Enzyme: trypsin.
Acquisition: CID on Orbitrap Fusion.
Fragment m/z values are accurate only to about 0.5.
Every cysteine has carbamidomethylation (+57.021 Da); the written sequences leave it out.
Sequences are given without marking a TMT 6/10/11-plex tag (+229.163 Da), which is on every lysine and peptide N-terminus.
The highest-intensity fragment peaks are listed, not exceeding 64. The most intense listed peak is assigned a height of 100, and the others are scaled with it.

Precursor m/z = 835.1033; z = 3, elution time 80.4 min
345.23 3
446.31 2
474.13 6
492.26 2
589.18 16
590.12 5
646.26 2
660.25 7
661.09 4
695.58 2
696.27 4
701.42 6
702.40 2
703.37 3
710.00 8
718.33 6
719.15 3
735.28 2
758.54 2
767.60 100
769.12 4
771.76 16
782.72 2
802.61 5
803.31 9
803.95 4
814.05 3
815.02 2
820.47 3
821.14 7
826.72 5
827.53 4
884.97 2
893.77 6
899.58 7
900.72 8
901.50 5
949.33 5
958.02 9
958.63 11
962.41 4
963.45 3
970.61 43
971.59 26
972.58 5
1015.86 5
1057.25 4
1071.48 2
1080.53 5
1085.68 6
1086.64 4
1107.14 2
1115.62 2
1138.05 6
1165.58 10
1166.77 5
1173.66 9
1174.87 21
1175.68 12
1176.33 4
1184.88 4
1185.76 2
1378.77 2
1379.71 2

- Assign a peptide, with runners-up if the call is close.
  {"DEDEDEKVDAPVTQTVVR": 0.99}

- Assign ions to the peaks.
  y6	703.37
y7	802.61
y8	899.58
y9	970.61
y10	1085.68
y12^2	771.76
y14^2	893.77
y15^2	958.02
b1	345.23
b3	589.18
b4	718.33
b6	962.41
b8^2	710.00
b9^2	767.60
b10^2	803.31
b12^2	900.72
b17^2	1165.58
a2	446.31
b3 13C	590.12
b4 13C	719.15
y9 13C	971.59
y10 13C	1086.64

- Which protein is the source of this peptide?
  DNA-directed RNA polymerase I subunit RPA49 (PAPYR_5341, A0ABQ8UHY2), residues 451 to 468.

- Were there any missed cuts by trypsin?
  Total missed: 1 (after K7).